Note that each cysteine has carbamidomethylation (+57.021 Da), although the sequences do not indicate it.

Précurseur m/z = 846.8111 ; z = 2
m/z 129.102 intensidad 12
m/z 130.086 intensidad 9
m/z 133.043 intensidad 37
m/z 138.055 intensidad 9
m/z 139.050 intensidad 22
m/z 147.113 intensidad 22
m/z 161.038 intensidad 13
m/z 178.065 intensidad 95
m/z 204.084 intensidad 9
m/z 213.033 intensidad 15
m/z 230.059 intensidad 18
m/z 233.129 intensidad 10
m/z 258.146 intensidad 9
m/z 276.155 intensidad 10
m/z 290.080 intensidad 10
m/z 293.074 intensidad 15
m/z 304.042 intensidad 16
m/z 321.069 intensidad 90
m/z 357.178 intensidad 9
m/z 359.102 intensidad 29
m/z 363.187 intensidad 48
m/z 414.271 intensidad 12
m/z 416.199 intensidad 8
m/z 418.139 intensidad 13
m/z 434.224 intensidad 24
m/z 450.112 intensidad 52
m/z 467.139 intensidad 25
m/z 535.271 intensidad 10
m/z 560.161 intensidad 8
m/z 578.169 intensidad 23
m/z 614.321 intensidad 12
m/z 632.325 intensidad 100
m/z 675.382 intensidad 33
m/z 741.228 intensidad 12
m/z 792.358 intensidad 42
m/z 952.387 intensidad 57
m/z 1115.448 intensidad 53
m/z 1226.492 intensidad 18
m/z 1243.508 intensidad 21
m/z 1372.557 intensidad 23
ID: CCEQYCCPTASEK
Probability correct: 0.99
Elemental formula: C65H101N19O26S4 | Theoretical neutral mass: 1691.6048 Da | Mass error: +1.7 ppm | Matched intensity: 70% | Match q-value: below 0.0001 | Residues whose order the peaks leave open: none
Peak labels: y1 (147.11) | y2 (276.16) | y3 (363.19) | y4 (434.22) | y5 (535.27) | y6 (632.33) | y7 (792.36) | y8 (952.39) | y9 (1115.45) | y10 (1243.51) | y11 (1372.56) | b2 (321.07) | b3 (450.11) | b4 (578.17) | b5 (741.23) | y1-H2O (129.10) | y1-NH3 (130.09) | y2-H2O (258.15) | y6-H2O (614.32) | y10-NH3 (1226.49) | b4-H2O (560.16) | a1 (133.04) | a2 (293.07) | internal-CE (290.08) | internal-PTAS (357.18) | internal-CEQ (418.14)

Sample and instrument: The digesting enzyme was trypsin. The fragments were produced by HCD.